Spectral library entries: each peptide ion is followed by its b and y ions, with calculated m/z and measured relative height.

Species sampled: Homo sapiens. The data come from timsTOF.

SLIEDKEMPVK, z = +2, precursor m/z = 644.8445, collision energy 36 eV
314.207;32 "b3"
443.250;36 "b4"
558.277;18 "b5"
731.412;36 "y6"
846.439;63 "y7"
975.482;100 "y8"

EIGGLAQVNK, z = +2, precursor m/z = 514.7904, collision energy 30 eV
243.134;100 "b2"
488.283;50 "y4"
559.320;42 "y5"
672.404;90 "y6"
729.425;45 "y7"
768.425;31 "b8"
786.447;99 "y8"
899.531;35 "y9"

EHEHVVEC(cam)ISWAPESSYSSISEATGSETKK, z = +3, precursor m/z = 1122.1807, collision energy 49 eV
366.177;64 "b6++"
533.210;89 "b4"
592.330;46 "y5"
632.279;74 "b5"
649.352;37 "y6"
731.347;37 "b6"
750.399;10 "y7"
787.856;79 "b13++"
860.390;11 "b7"
944.445;100 "y18++"
1020.941;82 "b17++"
1037.511;67 "y10"
1116.519;54 "y21++"
1133.504;28 "b9"

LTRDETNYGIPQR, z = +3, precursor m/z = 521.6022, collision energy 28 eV
257.161;13 "y4++"
303.178;24 "y2"
358.682;9 "b6++"
367.203;5 "y6++"
371.240;7 "b3"
400.230;100 "y3"
415.704;11 "b7++"
486.267;7 "b4"
497.235;12 "b8++"
513.314;24 "y4"
525.746;13 "b9++"
570.336;81 "y5"
582.288;13 "b10++"
615.310;19 "b5"
674.834;6 "y11++"
716.357;21 "b6"
725.358;12 "y12++"
733.399;20 "y6"
830.400;50 "b7"
847.442;5 "y7"
993.464;9 "b8"
1050.485;33 "b9"

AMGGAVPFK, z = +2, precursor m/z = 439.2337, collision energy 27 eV
294.181;9 "y2"
391.234;89 "y3"
490.302;33 "y4"
561.340;11 "y5"
618.361;30 "y6"
675.382;100 "y7"
806.423;5 "y8"

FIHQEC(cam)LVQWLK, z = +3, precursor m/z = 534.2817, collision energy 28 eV
260.197;40 "y2"
398.219;29 "b3"
408.179;47 "b6++"
446.276;49 "y3"
526.277;31 "b4"
574.335;100 "y4"
655.320;27 "b5"
673.403;42 "y5"
786.487;22 "y6"
815.350;12 "b6"
928.435;8 "b7"
946.518;11 "y7"
1027.503;14 "b8"
1155.562;18 "b9"

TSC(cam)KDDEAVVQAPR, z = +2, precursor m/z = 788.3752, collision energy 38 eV
272.172;100 "y2"
349.118;46 "b3"
471.267;68 "y4"
570.336;84 "y5"
592.240;43 "b5"
707.266;34 "b6"
740.441;66 "y7"
836.309;54 "b7"
869.484;49 "y8"
984.511;33 "y9"
1105.483;45 "b10"

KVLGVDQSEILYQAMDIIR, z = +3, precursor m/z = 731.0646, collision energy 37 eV
288.203;32 "y2"
401.287;50 "y3"
423.729;41 "y7++"
478.756;46 "b9++"
497.345;18 "b5"
505.260;53 "y8++"
516.314;83 "y4"
535.298;47 "b10++"
612.372;41 "b6"
647.354;100 "y5"
718.392;20 "y6"
737.401;53 "b13++"
740.430;34 "b7"
772.920;22 "b14++"
827.462;36 "b8"
846.450;33 "y7"
956.505;60 "b9"
1009.514;65 "y8"
1069.589;35 "b10"
1122.598;56 "y9"
1182.673;40 "b11"

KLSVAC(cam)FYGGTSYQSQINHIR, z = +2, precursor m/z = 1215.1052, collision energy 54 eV
539.305;78 "y4"
652.389;100 "y5"
806.423;33 "b7"
969.486;83 "b8"
1158.601;64 "y9"
1346.681;25 "y11"

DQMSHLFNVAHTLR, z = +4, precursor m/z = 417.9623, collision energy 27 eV
288.203;34 "y2"
299.177;67 "y5++"
389.251;30 "y3"
405.733;34 "y7++"
479.267;43 "y8++"
526.310;58 "y4"
535.809;30 "y9++"
597.347;100 "y5"
691.320;19 "b12++"
696.415;42 "y6"
810.458;32 "y7"
973.420;77 "b8"
1070.611;11 "y9"

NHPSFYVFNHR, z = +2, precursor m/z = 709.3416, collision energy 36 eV
252.109;88 "b2"
349.162;32 "b3"
436.194;35 "b4"
573.289;47 "y4"
672.358;100 "y5"
746.326;27 "b6"
835.421;79 "y6"
845.394;49 "b7"
982.489;92 "y7"
992.462;33 "b8"
1069.521;61 "y8"
1166.574;76 "y9"

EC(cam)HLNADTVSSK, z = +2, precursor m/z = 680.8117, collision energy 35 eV
234.145;19 "y2"
290.081;24 "b2"
321.177;59 "y3"
420.245;54 "y4"
427.139;80 "b3"
521.293;79 "y5"
540.224;44 "b4"
636.320;52 "y6"
654.266;47 "b5"
707.357;64 "y7"
725.304;30 "b6"
821.400;85 "y8"
840.331;29 "b7"
934.484;100 "y9"
941.378;34 "b8"
1040.447;7 "b9"
1071.543;43 "y10"
1127.479;34 "b10"
1214.511;32 "b11"

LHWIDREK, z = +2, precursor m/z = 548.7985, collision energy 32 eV
251.150;42 "b2"
432.257;65 "y3"
437.230;46 "b3"
547.283;56 "y4"
550.314;13 "b4"
660.367;49 "y5"
846.447;100 "y6"
983.506;21 "y7"

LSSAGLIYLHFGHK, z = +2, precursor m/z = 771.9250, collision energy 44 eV
416.214;34 "b5"
488.262;19 "y4"
529.298;24 "b6"
625.320;56 "y5"
642.382;50 "b7"
738.405;44 "y6"
901.468;63 "y7"
1014.552;100 "y8"
1055.588;61 "b10"
1127.636;32 "y9"
1184.657;38 "y10"
1202.657;54 "b11"
1255.695;44 "y11"
1429.759;40 "y13"